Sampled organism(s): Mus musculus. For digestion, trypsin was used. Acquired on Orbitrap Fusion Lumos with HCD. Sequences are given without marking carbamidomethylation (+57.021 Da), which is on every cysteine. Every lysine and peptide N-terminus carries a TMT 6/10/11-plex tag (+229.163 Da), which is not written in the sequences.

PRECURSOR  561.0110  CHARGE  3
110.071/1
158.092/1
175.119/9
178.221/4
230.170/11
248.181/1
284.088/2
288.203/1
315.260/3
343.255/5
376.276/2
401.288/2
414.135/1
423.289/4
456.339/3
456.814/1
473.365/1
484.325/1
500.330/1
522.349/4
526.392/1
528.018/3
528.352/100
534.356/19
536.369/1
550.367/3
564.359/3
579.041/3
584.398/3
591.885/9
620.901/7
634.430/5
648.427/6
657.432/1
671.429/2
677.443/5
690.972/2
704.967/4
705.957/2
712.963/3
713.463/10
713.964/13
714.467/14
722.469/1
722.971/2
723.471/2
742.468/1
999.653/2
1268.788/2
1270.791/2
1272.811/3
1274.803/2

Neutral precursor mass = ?
1680.011 Da [(m/z − 1.00728) × 3].

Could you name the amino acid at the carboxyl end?
It is arginine (R).

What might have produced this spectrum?
1. LLQSAKT[Phospho]ILR [0.99]

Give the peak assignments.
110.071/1 unassigned
158.092/1 y_1-NH3+
175.119/9 y_1+
178.221/4 unassigned
230.170/11 whole tag
248.181/1 unassigned
284.088/2 unassigned
288.203/1 y_2+
315.260/3 a_1+
343.255/5 b_1+
376.276/2 unassigned
401.288/2 y_3+
414.135/1 unassigned
423.289/4 unassigned
456.339/3 b_2+
456.814/1 y_6-H3PO4++
473.365/1 unassigned
484.325/1 y_4-H3PO4+
500.330/1 y_7-H3PO4++
522.349/4 unassigned
526.392/1 unassigned
528.018/3 unassigned
528.352/100 precursor-H3PO4+++
534.356/19 unassigned
536.369/1 unassigned
550.367/3 b_6++
564.359/3 y_8-H3PO4++
579.041/3 unassigned
584.398/3 b_3+
591.885/9 b_7-H3PO4++
620.901/7 y_9-H3PO4++
634.430/5 unassigned
648.427/6 b_8-H3PO4++
657.432/1 unassigned
671.429/2 b_4+
677.443/5 unassigned
690.972/2 unassigned
704.967/4 b_9-H3PO4++
705.957/2 unassigned
712.963/3 unassigned
713.463/10 unassigned
713.964/13 unassigned
714.467/14 a_5+
722.469/1 unassigned
722.971/2 unassigned
723.471/2 unassigned
742.468/1 b_5+
999.653/2 y_7-H3PO4+
1268.788/2 unassigned
1270.791/2 unassigned
1272.811/3 unassigned
1274.803/2 unassigned